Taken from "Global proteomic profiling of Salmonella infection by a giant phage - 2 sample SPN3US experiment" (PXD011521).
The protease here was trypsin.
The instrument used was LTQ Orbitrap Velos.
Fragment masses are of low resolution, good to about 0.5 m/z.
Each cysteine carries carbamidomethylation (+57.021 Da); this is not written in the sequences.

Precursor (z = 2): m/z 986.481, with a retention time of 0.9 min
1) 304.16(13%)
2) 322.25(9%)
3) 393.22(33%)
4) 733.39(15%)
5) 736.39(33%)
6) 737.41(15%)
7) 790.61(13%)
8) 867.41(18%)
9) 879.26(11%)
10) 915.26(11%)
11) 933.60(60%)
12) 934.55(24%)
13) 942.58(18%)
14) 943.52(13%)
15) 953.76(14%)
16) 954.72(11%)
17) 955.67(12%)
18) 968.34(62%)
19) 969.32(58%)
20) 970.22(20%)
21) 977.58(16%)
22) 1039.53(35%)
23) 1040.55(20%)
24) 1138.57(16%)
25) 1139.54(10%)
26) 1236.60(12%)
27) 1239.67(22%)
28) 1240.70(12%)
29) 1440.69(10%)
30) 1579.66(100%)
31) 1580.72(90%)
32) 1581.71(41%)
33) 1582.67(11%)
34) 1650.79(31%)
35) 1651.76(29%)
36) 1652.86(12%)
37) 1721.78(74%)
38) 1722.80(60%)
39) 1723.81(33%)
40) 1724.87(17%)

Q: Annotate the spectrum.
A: 736.39: y7, 867.41: y8 +M, 968.34: y9 +T, 1039.53: y10 +A, 1138.57: y11 +V, 1239.67: y12 +T, 1579.66: y15 +PNE, 790.61: y15++, 1650.79: y16 +A, 1721.78: y17 +A, 322.25: b3 +HIA, 393.22: b4 +A, 733.39: b7 +PNE, 933.60: b9 +TV, 1236.60: b12 +ATM, 1440.69: b14 +GF, 304.16: b3-H2O, 977.58: precursor-H2O++, 737.41: y7 isotope, 934.55: b9 isotope, 1040.55: y10 isotope, 1139.54: y11 isotope, 1240.70: y12 isotope, 1580.72: y15 isotope, 1651.76: y16 isotope, 1722.80: y17 isotope

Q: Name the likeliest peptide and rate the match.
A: HIAAPNETVATMGFTAANR
Confidence: 99%

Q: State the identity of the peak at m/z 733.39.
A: Ion b7 is the peak at m/z 733.39: the first 7 residues (HIAAPNE), charge 1+.